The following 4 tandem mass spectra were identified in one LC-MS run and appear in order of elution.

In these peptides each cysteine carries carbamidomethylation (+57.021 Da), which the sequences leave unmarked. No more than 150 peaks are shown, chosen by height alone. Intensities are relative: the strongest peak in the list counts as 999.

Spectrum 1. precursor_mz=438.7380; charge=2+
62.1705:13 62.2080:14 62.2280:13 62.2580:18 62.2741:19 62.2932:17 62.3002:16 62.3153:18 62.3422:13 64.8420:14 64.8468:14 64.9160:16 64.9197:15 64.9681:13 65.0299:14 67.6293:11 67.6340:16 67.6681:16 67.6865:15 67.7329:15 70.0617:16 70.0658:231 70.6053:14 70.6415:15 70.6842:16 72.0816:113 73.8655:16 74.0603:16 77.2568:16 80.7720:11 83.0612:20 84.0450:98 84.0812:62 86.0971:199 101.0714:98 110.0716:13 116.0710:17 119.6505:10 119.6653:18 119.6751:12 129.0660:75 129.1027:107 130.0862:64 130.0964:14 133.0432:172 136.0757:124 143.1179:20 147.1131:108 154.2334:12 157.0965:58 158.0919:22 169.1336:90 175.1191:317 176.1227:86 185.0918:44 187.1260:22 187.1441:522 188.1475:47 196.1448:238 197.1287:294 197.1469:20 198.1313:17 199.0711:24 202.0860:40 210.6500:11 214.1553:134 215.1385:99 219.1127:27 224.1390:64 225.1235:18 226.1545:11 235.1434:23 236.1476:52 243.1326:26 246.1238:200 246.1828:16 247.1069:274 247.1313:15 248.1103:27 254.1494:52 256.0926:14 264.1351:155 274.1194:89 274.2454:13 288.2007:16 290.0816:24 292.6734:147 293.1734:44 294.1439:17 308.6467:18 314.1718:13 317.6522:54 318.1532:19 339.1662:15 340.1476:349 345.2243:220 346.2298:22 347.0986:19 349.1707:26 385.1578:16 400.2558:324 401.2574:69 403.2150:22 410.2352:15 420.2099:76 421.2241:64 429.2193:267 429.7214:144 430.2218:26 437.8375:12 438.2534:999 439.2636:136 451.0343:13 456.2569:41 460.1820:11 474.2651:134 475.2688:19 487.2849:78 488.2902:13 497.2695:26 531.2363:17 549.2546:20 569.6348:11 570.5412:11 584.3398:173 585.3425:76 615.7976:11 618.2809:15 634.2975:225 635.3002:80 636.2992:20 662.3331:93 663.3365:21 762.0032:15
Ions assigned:
  74.0603 a1
  84.0450 E-H2O immonium
  84.0812 K-NH3 immonium
  86.0971 L/I immonium
  129.1027 y1-H2O
  130.0862 y1-NH3
  147.1131 y1
  187.1441 a2
  188.1475 a2 isotope
  197.1287 b2-H2O
  198.1313 b2-H2O isotope
  215.1385 b2
  314.1718 LEA internal
  349.1707 y3
  420.2099 y4
  531.2363 y5-H2O
  549.2546 y5
  662.3331 y6
  663.3365 y6 isotope
Ranked matches: {"TILEASDK": "almost certain, 98%"}
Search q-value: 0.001

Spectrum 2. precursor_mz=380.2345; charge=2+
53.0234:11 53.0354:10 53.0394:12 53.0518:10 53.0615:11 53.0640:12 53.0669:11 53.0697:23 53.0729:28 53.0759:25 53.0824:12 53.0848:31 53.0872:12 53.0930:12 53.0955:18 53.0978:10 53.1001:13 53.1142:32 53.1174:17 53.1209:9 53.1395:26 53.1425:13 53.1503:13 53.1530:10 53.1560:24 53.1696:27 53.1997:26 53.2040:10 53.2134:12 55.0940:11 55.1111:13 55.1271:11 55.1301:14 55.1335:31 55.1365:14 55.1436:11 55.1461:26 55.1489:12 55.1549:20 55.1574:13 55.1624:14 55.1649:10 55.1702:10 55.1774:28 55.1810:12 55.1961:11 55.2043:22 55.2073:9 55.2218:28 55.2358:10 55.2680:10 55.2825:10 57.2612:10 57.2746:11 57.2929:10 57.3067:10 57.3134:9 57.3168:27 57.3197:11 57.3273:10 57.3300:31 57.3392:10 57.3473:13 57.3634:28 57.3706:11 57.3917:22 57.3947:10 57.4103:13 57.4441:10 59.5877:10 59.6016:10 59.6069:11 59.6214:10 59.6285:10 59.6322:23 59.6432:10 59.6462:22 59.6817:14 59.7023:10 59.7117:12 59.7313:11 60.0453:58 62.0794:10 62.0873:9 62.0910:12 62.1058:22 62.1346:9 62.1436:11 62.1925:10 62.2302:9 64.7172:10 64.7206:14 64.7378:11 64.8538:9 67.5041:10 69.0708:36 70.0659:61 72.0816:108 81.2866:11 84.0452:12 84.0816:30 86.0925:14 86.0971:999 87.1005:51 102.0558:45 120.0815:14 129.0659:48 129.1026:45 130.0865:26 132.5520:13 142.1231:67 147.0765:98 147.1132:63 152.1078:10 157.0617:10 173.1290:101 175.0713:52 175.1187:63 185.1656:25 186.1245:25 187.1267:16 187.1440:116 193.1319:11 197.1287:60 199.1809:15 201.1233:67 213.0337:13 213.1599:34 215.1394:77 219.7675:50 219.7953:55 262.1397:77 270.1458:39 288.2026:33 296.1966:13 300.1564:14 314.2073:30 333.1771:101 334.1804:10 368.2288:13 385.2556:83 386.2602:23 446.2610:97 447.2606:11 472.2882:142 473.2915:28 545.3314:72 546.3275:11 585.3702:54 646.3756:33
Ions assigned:
  72.0816 V immonium
  84.0816 K-NH3 immonium
  86.0971 L/I immonium
  87.1005 L/I immonium isotope
  129.1026 y1-H2O
  130.0865 y1-NH3
  147.1132 y1
  173.1290 TV-CO internal
  185.1656 VL-CO internal
  187.1440 a2
  197.1287 b2-H2O
  201.1233 TV internal
  213.1599 VL internal
  215.1394 b2
  262.1397 y2
  296.1966 b3-H2O
  300.1564 LAD internal
  314.2073 b3
  333.1771 y3
  334.1804 y3 isotope
  446.2610 y4
  447.2606 y4 isotope
  545.3314 y5
  646.3756 y6
Ranked matches: {"ITVLADK": "almost certain, 99%"}
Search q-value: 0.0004

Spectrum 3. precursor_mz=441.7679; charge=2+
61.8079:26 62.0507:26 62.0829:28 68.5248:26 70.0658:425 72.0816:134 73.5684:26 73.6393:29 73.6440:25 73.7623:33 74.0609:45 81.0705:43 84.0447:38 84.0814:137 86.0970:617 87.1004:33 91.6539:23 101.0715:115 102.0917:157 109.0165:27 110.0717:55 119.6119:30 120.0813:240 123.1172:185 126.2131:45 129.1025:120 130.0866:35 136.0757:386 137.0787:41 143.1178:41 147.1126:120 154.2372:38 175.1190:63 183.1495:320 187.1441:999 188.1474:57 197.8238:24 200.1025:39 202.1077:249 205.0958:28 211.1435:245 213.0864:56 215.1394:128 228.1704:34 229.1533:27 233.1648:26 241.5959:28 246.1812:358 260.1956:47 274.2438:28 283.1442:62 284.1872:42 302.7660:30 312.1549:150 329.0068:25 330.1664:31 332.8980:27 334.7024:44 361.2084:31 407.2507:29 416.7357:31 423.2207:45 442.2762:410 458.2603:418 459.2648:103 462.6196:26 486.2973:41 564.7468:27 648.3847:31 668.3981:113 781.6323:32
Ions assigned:
  70.0658 P immonium
  72.0816 V immonium
  74.0609 a1
  84.0814 K-NH3 immonium
  86.0970 L/I immonium
  87.1004 L/I immonium isotope
  129.1025 y1-H2O
  130.0866 y1-NH3
  147.1126 y1
  183.1495 LP-CO internal
  187.1441 a2
  188.1474 a2 isotope
  211.1435 LP internal
  213.0864 PD internal
  215.1394 b2
  228.1704 y2-H2O
  229.1533 y2-NH3
  246.1812 y2
  312.1549 PDV internal
  334.7024 y6 2+
  361.2084 y3
  423.2207 PLPD internal
  458.2603 y4
  459.2648 y4 isotope
  668.3981 y6
Ranked matches: {"TLPLPDVK": "almost certain, 99%"}
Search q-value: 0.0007

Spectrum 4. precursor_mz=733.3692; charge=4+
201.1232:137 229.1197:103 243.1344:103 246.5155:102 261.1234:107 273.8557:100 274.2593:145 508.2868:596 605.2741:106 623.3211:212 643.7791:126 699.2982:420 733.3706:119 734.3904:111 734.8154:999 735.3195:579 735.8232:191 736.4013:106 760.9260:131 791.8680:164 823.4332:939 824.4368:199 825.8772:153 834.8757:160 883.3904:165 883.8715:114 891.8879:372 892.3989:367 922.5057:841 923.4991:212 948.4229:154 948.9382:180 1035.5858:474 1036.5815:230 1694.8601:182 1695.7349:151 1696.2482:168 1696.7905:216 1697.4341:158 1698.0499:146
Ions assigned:
  201.1232 a2
  229.1197 b2
  508.2868 y4
  623.3211 y5
  699.2982 b12 2+
  733.3706 precursor 4+
  736.4013 y6
  823.4332 y7
  824.4368 y7 isotope
  825.8772 b15-H2O 2+
  834.8757 b15 2+
  883.3904 b16-NH3 2+
  891.8879 b16 2+
  922.5057 y8
  948.4229 b17 2+
  1035.5858 y9
  1036.5815 y9 isotope
Ranked matches: {"DLAVHCHDTYGQALSNILVSLDYGIR": "highly likely, 90%"}
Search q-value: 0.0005

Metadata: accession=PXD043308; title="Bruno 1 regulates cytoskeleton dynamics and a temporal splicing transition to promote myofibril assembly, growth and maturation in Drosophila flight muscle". In terms of species, the sample is from Drosophila melanogaster. Conditions of this sample: material: flight muscle. Proteolytic enzyme: trypsin. The fragmentation method was HCD, and the measurements were made on Q Exactive HF.